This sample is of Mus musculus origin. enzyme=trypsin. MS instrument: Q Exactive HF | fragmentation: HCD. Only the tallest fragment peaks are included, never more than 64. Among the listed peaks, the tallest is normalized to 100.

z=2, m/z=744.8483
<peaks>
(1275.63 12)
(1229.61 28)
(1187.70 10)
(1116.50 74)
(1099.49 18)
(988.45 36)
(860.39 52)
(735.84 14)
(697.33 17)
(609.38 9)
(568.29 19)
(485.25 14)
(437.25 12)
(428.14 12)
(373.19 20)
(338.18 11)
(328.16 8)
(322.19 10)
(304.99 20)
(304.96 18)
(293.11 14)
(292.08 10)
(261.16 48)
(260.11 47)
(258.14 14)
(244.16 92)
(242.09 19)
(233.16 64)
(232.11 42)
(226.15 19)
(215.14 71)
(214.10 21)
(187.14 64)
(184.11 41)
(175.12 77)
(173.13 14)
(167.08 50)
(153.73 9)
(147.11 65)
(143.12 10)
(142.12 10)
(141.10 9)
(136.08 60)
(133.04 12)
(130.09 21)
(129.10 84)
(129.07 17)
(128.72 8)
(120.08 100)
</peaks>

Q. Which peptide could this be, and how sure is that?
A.
1. QMIQQYEMVYR	0.99

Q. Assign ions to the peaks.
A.
* 136.08 = Y immonium
* 175.12 = y1
* 232.11 = a2
* 242.09 = b2-H2O
* 260.11 = b2
* 338.18 = y2
* 373.19 = b3
* 437.25 = y3
* 568.29 = y4
* 697.33 = y5
* 735.84 = p-H2O²⁺
* 860.39 = y6
* 988.45 = y7
* 1099.49 = y8-NH3
* 1116.50 = y8
* 1229.61 = y9

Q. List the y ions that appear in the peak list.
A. y1, y2, y3, y4, y5, y6, y7, y8 and y9.

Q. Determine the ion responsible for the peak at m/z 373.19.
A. For m/z 373.19, the assignment is b3: the first 3 residues (QMI), charge 1+.

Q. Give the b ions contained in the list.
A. b2 and b3.

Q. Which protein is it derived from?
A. Chromodomain-helicase-DNA-binding protein 6 (Chd6, A3KFM7), residues 546 to 556.